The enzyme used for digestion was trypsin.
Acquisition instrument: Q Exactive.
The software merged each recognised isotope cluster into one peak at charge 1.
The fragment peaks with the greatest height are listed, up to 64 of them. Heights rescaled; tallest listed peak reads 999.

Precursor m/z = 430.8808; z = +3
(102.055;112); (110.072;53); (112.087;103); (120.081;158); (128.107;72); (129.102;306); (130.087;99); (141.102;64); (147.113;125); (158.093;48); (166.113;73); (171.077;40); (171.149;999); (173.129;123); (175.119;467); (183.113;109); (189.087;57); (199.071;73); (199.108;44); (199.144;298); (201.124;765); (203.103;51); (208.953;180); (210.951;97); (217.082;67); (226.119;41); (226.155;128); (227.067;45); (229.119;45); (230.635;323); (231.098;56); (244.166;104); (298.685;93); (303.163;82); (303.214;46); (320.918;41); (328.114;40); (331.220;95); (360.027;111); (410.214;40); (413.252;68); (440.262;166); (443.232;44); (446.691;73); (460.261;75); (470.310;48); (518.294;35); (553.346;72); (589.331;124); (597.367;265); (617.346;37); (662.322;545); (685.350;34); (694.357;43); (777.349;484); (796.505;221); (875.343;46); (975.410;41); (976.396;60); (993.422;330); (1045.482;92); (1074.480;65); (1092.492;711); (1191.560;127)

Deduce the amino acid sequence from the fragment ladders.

From precursor m/z 430.8808 and charge 3+, the neutral mass comes to 1289.621 Da.

y series from the C-terminal end, starting value H2O + H+ (19.018):
y1 175.119: +156.101 = R
y2 331.220: +156.101 = R
y3 460.261: +129.041 = E
y5 662.322: +202.061 = possibly A + M, or D + S
y6 777.349: +115.027 = D
y8 993.422: +216.073 = possibly D + T, or E + S
y9 1092.492: +99.070 = V
y10 1191.560: +99.068 = V
Going from the last y ion to the whole peptide (MH+): 99.07 = V

These steps get as far as VVV<gap 216.073>D<gap 202.061>ERR, leaving the gaps open.

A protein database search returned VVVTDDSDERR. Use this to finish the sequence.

216.073 Da is TD, whose residues add up to 216.075.
202.061 Da is SD, whose residues add up to 202.059.
Total: 1289.621 Da calculated, 1289.621 Da from the precursor.

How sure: very high
Identified fragments: 175.119 y(1), 331.220 y(2), 166.113 y(2)²⁺, 460.261 y(3), 230.635 y(3)²⁺, 662.322 y(5), 777.349 y(6), 446.691 y(7)²⁺, 993.422 y(8), 1092.492 y(9), 1191.560 y(10), 199.144 b(2), 158.093 y(1)-NH3, 443.232 y(3)-NH3, 875.343 y(7)-NH3, 975.410 y(8)-H2O, 976.396 y(8)-NH3, 1074.480 y(9)-H2O, 171.149 a(2), 173.129 int VT-CO, 183.113 int VT-H2O, 189.087 int TD-CO, 199.071 int TD-H2O, 201.124 int VT, 217.082 int TD, 102.055 immonium E, 112.087 immonium R-NH3